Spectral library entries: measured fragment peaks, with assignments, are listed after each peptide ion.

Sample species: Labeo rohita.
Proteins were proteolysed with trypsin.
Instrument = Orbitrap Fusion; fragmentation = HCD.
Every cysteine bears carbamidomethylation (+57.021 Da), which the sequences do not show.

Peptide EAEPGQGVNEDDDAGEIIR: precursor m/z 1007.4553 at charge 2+
m/z 104.12 intensiteit 27 / m/z 115.84 intensiteit 34 / m/z 120.08 intensiteit 40 / m/z 121.82 intensiteit 36 / m/z 155.08 intensiteit 92 (int. PG) /
m/z 172.11 intensiteit 87 / m/z 173.46 intensiteit 106 / m/z 173.48 intensiteit 340 / m/z 175.12 intensiteit 116 (y1) / m/z 183.15 intensiteit 46 /
m/z 201.09 intensiteit 66 (b2) / m/z 283.14 intensiteit 217 (int. PGQ) / m/z 301.15 intensiteit 60 / m/z 316.47 intensiteit 60 / m/z 394.86 intensiteit 53 /
m/z 401.29 intensiteit 54 (y3) / m/z 411.23 intensiteit 61 / m/z 439.23 intensiteit 97 (int. PGQGV) / m/z 587.35 intensiteit 89 (y5) / m/z 645.86 intensiteit 55 /
m/z 658.38 intensiteit 109 (y6) / m/z 669.80 intensiteit 62 / m/z 773.40 intensiteit 104 (y7) / m/z 825.87 intensiteit 56 / m/z 833.87 intensiteit 70 (y16-H2O++) /
m/z 834.37 intensiteit 255 (y16-NH3++) / m/z 842.89 intensiteit 1000 (y16++) / m/z 843.87 intensiteit 85 / m/z 888.43 intensiteit 82 (y8) / m/z 1003.46 intensiteit 179 (y9) /
m/z 1132.50 intensiteit 136 (y10) / m/z 1174.56 intensiteit 72 / m/z 1203.09 intensiteit 85 / m/z 1246.55 intensiteit 381 (y11) / m/z 1345.61 intensiteit 86 (y12) /
m/z 1402.63 intensiteit 285 (y13) / m/z 1684.77 intensiteit 70 (y16) / m/z 1685.74 intensiteit 69
Match confidence: confident, 99%

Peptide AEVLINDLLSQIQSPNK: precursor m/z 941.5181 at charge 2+
m/z 120.08 intensiteit 174 / m/z 129.10 intensiteit 53 (y1-H2O) / m/z 136.07 intensiteit 54 / m/z 147.11 intensiteit 57 (y1) / m/z 157.10 intensiteit 60 /
m/z 159.09 intensiteit 59 / m/z 169.13 intensiteit 47 / m/z 173.09 intensiteit 101 (a2) / m/z 173.47 intensiteit 492 / m/z 173.49 intensiteit 64 /
m/z 183.15 intensiteit 61 / m/z 185.16 intensiteit 52 (int. VL-CO) / m/z 199.18 intensiteit 81 (int. LI-CO) / m/z 201.08 intensiteit 532 (b2) / m/z 213.16 intensiteit 85 (int. VL) /
m/z 227.17 intensiteit 80 (int. LI) / m/z 229.12 intensiteit 48 (int. EV) / m/z 261.15 intensiteit 80 (y2) / m/z 282.14 intensiteit 129 (b3-H2O) / m/z 300.15 intensiteit 1000 (b3) /
m/z 314.17 intensiteit 47 / m/z 318.18 intensiteit 47 / m/z 343.16 intensiteit 92 (int. IND) / m/z 358.20 intensiteit 364 (y3) / m/z 368.22 intensiteit 50 /
m/z 385.24 intensiteit 159 (a4) / m/z 395.22 intensiteit 100 (b4-H2O) / m/z 413.24 intensiteit 604 (b4) / m/z 445.24 intensiteit 371 (y4) / m/z 456.24 intensiteit 124 (int. LIND) /
m/z 498.32 intensiteit 66 (a5) / m/z 526.32 intensiteit 120 (b5) / m/z 555.30 intensiteit 58 / m/z 556.27 intensiteit 112 (y5-NH3) / m/z 569.32 intensiteit 76 /
m/z 573.29 intensiteit 220 (y5) / m/z 686.39 intensiteit 264 (y6) / m/z 737.37 intensiteit 57 (b7-H2O) / m/z 738.36 intensiteit 88 (b7-NH3) / m/z 745.40 intensiteit 56 /
m/z 752.37 intensiteit 45 / m/z 755.38 intensiteit 101 (b7) / m/z 767.39 intensiteit 44 / m/z 784.40 intensiteit 58 / m/z 814.44 intensiteit 85 (y7) /
m/z 823.45 intensiteit 46 / m/z 842.48 intensiteit 52 / m/z 851.44 intensiteit 47 (b8-NH3) / m/z 868.47 intensiteit 83 (b8) / m/z 898.99 intensiteit 97 /
m/z 901.46 intensiteit 683 (y8) / m/z 996.53 intensiteit 46 (y9-H2O) / m/z 1014.54 intensiteit 403 (y9) / m/z 1097.54 intensiteit 73 / m/z 1127.63 intensiteit 243 (y10) /
m/z 1171.10 intensiteit 59 / m/z 1242.65 intensiteit 187 (y11) / m/z 1339.67 intensiteit 100 (y12-NH3) / m/z 1356.70 intensiteit 754 (y12) / m/z 1469.78 intensiteit 291 (y13) /
m/z 1489.79 intensiteit 225 / m/z 1582.87 intensiteit 69 (y14) / m/z 1583.89 intensiteit 60 / m/z 1699.92 intensiteit 70
Match confidence: confident, 99%

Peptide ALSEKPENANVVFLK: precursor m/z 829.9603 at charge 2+
m/z 120.08 intensiteit 94 (imm(F)) / m/z 129.10 intensiteit 579 (y1-H2O) / m/z 130.08 intensiteit 73 (y1-NH3) / m/z 147.11 intensiteit 160 (y1) / m/z 157.13 intensiteit 175 (a2) /
m/z 173.47 intensiteit 149 / m/z 185.13 intensiteit 175 (b2) / m/z 199.07 intensiteit 33 (int. SE-H2O) / m/z 217.08 intensiteit 81 (int. SE) / m/z 240.13 intensiteit 194 (int. EK-H2O) /
m/z 254.15 intensiteit 90 (b3-H2O) / m/z 258.14 intensiteit 51 (int. EK) / m/z 260.19 intensiteit 169 (y2) / m/z 272.16 intensiteit 107 (b3) / m/z 280.11 intensiteit 39 /
m/z 327.16 intensiteit 59 (int. SEK-H2O) / m/z 345.17 intensiteit 87 (int. SEK) / m/z 355.19 intensiteit 36 (int. EKP) / m/z 357.15 intensiteit 42 / m/z 367.17 intensiteit 42 /
m/z 383.19 intensiteit 162 (b4-H2O) / m/z 385.19 intensiteit 62 / m/z 401.20 intensiteit 88 (b4) / m/z 407.26 intensiteit 210 (y3) / m/z 412.18 intensiteit 32 (int. PENA) /
m/z 423.13 intensiteit 44 / m/z 446.27 intensiteit 55 / m/z 498.27 intensiteit 76 / m/z 506.33 intensiteit 103 (y4) / m/z 526.22 intensiteit 40 (int. PENAN) /
m/z 527.76 intensiteit 129 (b10++) / m/z 529.29 intensiteit 57 (b5) / m/z 553.27 intensiteit 60 / m/z 577.29 intensiteit 154 (b11++) / m/z 608.26 intensiteit 39 /
m/z 625.29 intensiteit 87 (int. PENANV) / m/z 626.35 intensiteit 36 / m/z 626.83 intensiteit 39 (b12++) / m/z 629.86 intensiteit 123 (y11++) / m/z 644.37 intensiteit 433 /
m/z 666.35 intensiteit 34 / m/z 684.37 intensiteit 35 / m/z 692.36 intensiteit 138 / m/z 719.44 intensiteit 34 (y6) / m/z 724.36 intensiteit 78 /
m/z 737.89 intensiteit 114 (y13++) / m/z 820.94 intensiteit 38 (p-H2O++) / m/z 836.41 intensiteit 63 / m/z 854.40 intensiteit 37 / m/z 871.42 intensiteit 54 /
m/z 904.52 intensiteit 45 (y8) / m/z 940.47 intensiteit 50 (b9) / m/z 951.44 intensiteit 50 / m/z 984.50 intensiteit 37 / m/z 1033.55 intensiteit 36 (y9) /
m/z 1054.51 intensiteit 107 (b10) / m/z 1113.58 intensiteit 41 (y10-NH3) / m/z 1130.61 intensiteit 1000 (y10) / m/z 1137.50 intensiteit 62 / m/z 1153.57 intensiteit 100 (b11) /
m/z 1252.64 intensiteit 94 (b12) / m/z 1258.70 intensiteit 77 (y11) / m/z 1399.71 intensiteit 37 (b13) / m/z 1474.78 intensiteit 49 (y13)
Match confidence: confident, 99%

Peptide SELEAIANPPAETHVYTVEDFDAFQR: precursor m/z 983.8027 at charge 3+
m/z 118.00 intensiteit 29 / m/z 173.46 intensiteit 56 / m/z 173.48 intensiteit 221 / m/z 175.12 intensiteit 47 (y1) / m/z 185.13 intensiteit 25 (int. AI) /
m/z 189.09 intensiteit 36 (a2) / m/z 215.14 intensiteit 24 (int. EL-CO) / m/z 217.08 intensiteit 192 (b2) / m/z 233.16 intensiteit 25 / m/z 243.13 intensiteit 99 (int. EL) /
m/z 288.12 intensiteit 24 / m/z 314.17 intensiteit 134 (int. LEA) / m/z 330.16 intensiteit 101 (b3) / m/z 385.20 intensiteit 29 (int. EAIA) / m/z 395.19 intensiteit 52 (int. PPAE) /
m/z 401.20 intensiteit 24 / m/z 417.16 intensiteit 28 / m/z 441.20 intensiteit 49 (b4-H2O) / m/z 459.20 intensiteit 97 (b4) / m/z 485.22 intensiteit 39 /
m/z 494.22 intensiteit 32 / m/z 496.24 intensiteit 32 (int. PPAET) / m/z 502.24 intensiteit 35 (a5) / m/z 512.23 intensiteit 81 (b5-H2O) / m/z 513.34 intensiteit 34 /
m/z 521.28 intensiteit 128 (y4) / m/z 527.26 intensiteit 28 / m/z 530.24 intensiteit 222 (b5) / m/z 601.28 intensiteit 62 / m/z 633.29 intensiteit 33 (int. PPAETH) /
m/z 643.32 intensiteit 78 (b6) / m/z 714.36 intensiteit 46 (b7) / m/z 715.33 intensiteit 25 / m/z 732.36 intensiteit 65 / m/z 783.37 intensiteit 90 (y6) /
m/z 784.39 intensiteit 37 / m/z 895.43 intensiteit 30 / m/z 898.39 intensiteit 40 (y7) / m/z 917.45 intensiteit 24 / m/z 999.96 intensiteit 24 /
m/z 1000.45 intensiteit 41 / m/z 1001.46 intensiteit 41 / m/z 1004.99 intensiteit 30 / m/z 1012.96 intensiteit 103 (y17++) / m/z 1027.43 intensiteit 79 (y8) /
m/z 1052.48 intensiteit 82 (y18-H2O++) / m/z 1060.97 intensiteit 28 / m/z 1061.49 intensiteit 1000 (y18++) / m/z 1110.01 intensiteit 37 / m/z 1118.51 intensiteit 138 (y19++) /
m/z 1126.50 intensiteit 27 (y9) / m/z 1145.98 intensiteit 27 / m/z 1154.03 intensiteit 195 (y20++) / m/z 1167.60 intensiteit 31 / m/z 1169.14 intensiteit 37 /
m/z 1210.58 intensiteit 56 (y21++) / m/z 1215.57 intensiteit 45 / m/z 1227.56 intensiteit 81 (y10) / m/z 1246.09 intensiteit 39 (y22++) / m/z 1311.11 intensiteit 35 /
m/z 1390.61 intensiteit 164 (y11) / m/z 1489.69 intensiteit 62 (y12) / m/z 1626.71 intensiteit 36 / m/z 1627.75 intensiteit 30
Match confidence: confident, 99%

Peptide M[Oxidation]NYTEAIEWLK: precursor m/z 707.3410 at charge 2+
m/z 101.07 intensiteit 74 / m/z 120.08 intensiteit 181 / m/z 129.10 intensiteit 171 (y1-H2O) / m/z 130.09 intensiteit 70 (y1-NH3) / m/z 133.04 intensiteit 53 /
m/z 136.07 intensiteit 235 (imm(Y)) / m/z 143.12 intensiteit 111 / m/z 147.11 intensiteit 134 (y1) / m/z 157.10 intensiteit 48 / m/z 159.09 intensiteit 120 (imm(W)) /
m/z 171.11 intensiteit 104 / m/z 173.09 intensiteit 52 / m/z 173.13 intensiteit 74 / m/z 173.47 intensiteit 1000 / m/z 175.12 intensiteit 169 /
m/z 198.09 intensiteit 49 (b2-CH4SO) / m/z 201.12 intensiteit 146 / m/z 217.06 intensiteit 81 / m/z 228.13 intensiteit 61 / m/z 229.12 intensiteit 87 /
m/z 242.15 intensiteit 68 / m/z 244.16 intensiteit 79 / m/z 260.20 intensiteit 98 (y2) / m/z 262.08 intensiteit 197 (b2) / m/z 279.13 intensiteit 147 /
m/z 286.14 intensiteit 301 / m/z 345.22 intensiteit 139 / m/z 371.22 intensiteit 69 / m/z 374.23 intensiteit 57 / m/z 399.22 intensiteit 70 /
m/z 408.68 intensiteit 49 / m/z 425.14 intensiteit 95 (b3) / m/z 446.27 intensiteit 103 (y3) / m/z 522.74 intensiteit 54 / m/z 523.23 intensiteit 47 /
m/z 532.25 intensiteit 63 / m/z 535.29 intensiteit 79 / m/z 558.25 intensiteit 53 / m/z 575.32 intensiteit 107 (y4) / m/z 660.36 intensiteit 121 /
m/z 663.40 intensiteit 78 / m/z 675.33 intensiteit 48 / m/z 688.39 intensiteit 53 (y5) / m/z 759.43 intensiteit 88 (y6) / m/z 775.39 intensiteit 291 /
m/z 816.34 intensiteit 91 / m/z 831.41 intensiteit 68 / m/z 848.39 intensiteit 67 / m/z 867.43 intensiteit 86 / m/z 888.47 intensiteit 496 (y7) /
m/z 893.47 intensiteit 102 / m/z 959.48 intensiteit 68 / m/z 961.50 intensiteit 53 / m/z 972.48 intensiteit 62 (y8-NH3) / m/z 989.52 intensiteit 210 (y8) /
m/z 999.49 intensiteit 85 / m/z 1016.53 intensiteit 286 / m/z 1044.45 intensiteit 107 / m/z 1063.56 intensiteit 68 / m/z 1115.47 intensiteit 92 /
m/z 1134.60 intensiteit 60 / m/z 1152.58 intensiteit 126 (y9) / m/z 1244.64 intensiteit 84 / m/z 1315.69 intensiteit 65
Match confidence: confident, 99%